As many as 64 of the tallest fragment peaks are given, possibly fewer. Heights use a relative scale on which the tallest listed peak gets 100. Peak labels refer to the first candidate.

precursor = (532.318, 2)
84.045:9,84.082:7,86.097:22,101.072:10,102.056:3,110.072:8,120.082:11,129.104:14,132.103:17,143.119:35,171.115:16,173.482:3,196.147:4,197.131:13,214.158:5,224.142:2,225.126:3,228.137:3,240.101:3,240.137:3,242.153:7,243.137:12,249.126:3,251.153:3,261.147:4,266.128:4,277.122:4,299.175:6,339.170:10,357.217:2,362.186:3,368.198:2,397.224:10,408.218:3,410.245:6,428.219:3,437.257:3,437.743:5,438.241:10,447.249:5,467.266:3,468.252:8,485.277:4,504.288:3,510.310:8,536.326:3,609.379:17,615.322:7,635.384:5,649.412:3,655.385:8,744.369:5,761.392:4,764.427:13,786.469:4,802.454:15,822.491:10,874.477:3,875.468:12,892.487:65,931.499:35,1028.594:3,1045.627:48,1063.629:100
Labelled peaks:
y1: 132.10
y3: 397.22
y4: 510.31
y5: 609.38
y7: 822.49
b2: 242.15
y2-17: 243.14
b2-18: 224.14
b2-17: 225.13
b3-17: 339.17
b4-18: 437.26
b4-17: 438.24
b5-18: 536.33
b6-18: 649.41
b7-18: 786.47
a1: 101.07
a2: 214.16
imm Q-17: 84.05
imm L/I: 86.10
imm H: 110.07
Assignment: QLNVVIHQL
Certainty: 99%
Lower-ranked matches: none
Formula: C48H82N14O13; Cleavages seen: 5 of 8; Source protein: OTU domain-containing protein 3 (OTUD3, Q5T2D3); Measured neutral mass: 1062.621 Da; Order not shown by the fragments: Q1-L2, N3-V4, H7-Q8
Likely interfering peptide: AVQEKVFEL, 2+, precursor 531.80. Ions: b2 171.12, y2 261.15, b3 299.18, y3 408.22, b4 428.22, y5 635.38, b6 655.39, y6 764.43, b7 802.45, y7 892.49, b8 931.50

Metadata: This sample is of Homo sapiens origin. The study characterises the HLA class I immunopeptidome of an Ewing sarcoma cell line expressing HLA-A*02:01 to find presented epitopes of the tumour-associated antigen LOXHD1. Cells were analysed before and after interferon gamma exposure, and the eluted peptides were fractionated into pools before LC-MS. Experimental condition: run type: fraction series; strain: SK-N-MC expressing HLA-A*02:01; material: cells; health: Ewing sarcoma; treatment: untreated; extract: HLA class I peptides (bb7.2 immunoprecipitation); fraction: 3. The analysis was done without digesting the sample with a protease. MS/MS acquired on Orbitrap Fusion.